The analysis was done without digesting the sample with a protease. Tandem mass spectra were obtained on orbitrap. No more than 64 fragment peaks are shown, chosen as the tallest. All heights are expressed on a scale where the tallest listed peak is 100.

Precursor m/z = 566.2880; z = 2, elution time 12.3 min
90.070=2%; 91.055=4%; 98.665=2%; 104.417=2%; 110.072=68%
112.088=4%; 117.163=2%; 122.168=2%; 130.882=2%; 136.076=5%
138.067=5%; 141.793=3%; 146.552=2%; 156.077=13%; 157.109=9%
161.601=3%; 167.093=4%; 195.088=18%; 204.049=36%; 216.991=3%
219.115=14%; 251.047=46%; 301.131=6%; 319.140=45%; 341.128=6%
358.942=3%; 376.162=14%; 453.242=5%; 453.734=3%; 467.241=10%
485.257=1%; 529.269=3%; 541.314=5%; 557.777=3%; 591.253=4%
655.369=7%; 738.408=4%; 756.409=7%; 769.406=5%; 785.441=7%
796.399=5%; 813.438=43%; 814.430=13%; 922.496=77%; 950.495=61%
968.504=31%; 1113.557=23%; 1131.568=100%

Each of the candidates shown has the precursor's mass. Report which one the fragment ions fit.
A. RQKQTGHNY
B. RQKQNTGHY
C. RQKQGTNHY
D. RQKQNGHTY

B, that is, RQKQNTGHY. b and y ion matches: 3 for A, 8 for B, 5 for C and 4 for D.

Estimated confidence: 99%
Peak identities:
110.072 → H immonium
112.088 → R-NH3 immonium
136.076 → Y immonium
301.131 → y2-H2O
319.140 → y2
376.162 → y3
467.241 → b8-NH3++
541.314 → b4
557.777 → parent-NH3++
591.253 → y5
655.369 → b5
738.408 → b6-H2O
756.409 → b6
785.441 → a7
796.399 → b7-NH3
813.438 → b7
922.496 → a8
950.495 → b8
1131.568 → parent